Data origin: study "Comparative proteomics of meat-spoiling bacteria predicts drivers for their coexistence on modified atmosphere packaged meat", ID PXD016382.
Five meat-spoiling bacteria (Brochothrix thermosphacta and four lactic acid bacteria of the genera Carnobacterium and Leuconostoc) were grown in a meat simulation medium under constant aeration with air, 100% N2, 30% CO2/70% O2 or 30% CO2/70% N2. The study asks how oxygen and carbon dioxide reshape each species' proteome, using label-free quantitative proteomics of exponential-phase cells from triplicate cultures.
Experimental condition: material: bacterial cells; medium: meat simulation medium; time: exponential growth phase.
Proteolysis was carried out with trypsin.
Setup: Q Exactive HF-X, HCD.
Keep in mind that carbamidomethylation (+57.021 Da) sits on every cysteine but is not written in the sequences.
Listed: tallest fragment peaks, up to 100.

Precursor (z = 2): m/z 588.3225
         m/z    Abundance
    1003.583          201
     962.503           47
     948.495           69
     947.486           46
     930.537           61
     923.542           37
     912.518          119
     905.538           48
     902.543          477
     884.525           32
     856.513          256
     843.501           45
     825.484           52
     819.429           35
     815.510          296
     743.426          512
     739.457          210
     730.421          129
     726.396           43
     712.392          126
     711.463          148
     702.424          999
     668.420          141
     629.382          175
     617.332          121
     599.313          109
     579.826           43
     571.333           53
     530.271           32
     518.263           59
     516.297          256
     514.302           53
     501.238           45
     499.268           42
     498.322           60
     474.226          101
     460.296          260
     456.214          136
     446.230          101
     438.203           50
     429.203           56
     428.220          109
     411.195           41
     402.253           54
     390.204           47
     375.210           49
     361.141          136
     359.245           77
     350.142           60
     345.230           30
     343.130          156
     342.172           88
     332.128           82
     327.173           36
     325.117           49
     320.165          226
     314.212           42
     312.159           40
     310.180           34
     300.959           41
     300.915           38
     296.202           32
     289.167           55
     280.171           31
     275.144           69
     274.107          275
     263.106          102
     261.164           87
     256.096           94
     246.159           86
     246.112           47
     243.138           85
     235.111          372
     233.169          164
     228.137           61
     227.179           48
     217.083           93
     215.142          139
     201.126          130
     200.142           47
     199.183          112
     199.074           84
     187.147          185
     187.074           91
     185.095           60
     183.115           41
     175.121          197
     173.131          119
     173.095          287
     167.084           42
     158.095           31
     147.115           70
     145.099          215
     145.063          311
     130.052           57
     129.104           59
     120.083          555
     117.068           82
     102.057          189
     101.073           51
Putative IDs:
  SGESLIETLAR: probable
Calculated monoisotopic mass: 1174.6194 Da; Mass error: +9.4 ppm; Share of listed intensity explained: 37%
Annotation: 175.121: y1, 246.159: y2, 359.245: y3, 460.296: y4, 702.424: y6, 815.510: y7, 902.543: y8, 516.297: y9++, 145.063: b2, 274.107: b3, 361.141: b4, 474.226: b5, 158.095: y1-NH3, 571.333: y5-H2O, 884.525: y8-H2O, 256.096: b3-H2O, 343.130: b4-H2O, 456.214: b5-H2O, 117.068: a2, 246.112: a3, 446.230: a5, 296.202: int. SLI-H2O, 314.212: int. SLI, 102.057: E immonium
Apparently also in the isolation window: TAFLNININR/2 at m/z 588.34, with 173.095: b2, 289.167: y2, 320.165: b3, 402.253: y3, 629.382: y5, 743.426: y6, 856.513: y7, 1003.583: y8